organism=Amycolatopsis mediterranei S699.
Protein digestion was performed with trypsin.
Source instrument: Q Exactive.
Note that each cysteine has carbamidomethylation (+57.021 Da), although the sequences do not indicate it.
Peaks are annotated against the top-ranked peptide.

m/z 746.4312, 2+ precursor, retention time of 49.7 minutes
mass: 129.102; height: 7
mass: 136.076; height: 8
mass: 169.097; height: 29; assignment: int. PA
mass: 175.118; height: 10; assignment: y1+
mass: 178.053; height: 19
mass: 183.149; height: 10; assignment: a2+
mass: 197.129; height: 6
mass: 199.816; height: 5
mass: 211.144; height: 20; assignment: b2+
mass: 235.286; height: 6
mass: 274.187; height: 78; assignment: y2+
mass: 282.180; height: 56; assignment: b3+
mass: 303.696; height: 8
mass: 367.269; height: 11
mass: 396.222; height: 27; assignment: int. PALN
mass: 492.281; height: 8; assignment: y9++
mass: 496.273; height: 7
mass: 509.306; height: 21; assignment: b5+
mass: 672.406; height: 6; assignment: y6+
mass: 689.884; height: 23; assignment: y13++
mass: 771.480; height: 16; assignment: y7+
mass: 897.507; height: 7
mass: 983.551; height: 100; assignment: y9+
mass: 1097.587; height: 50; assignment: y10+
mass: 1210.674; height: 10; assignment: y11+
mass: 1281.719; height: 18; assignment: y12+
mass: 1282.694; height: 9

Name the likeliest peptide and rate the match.
IPALNPDVAVLDVR
Chance of being right: 0.99

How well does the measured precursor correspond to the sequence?
The m/z should be 746.4301 in theory, so the error is +1.5 ppm.

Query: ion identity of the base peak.
m/z 983.551 is labelled y9+, which refers to the last 9 residues (PDVAVLDVR), charge 1+.

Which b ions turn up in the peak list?
b2, b3 and b5.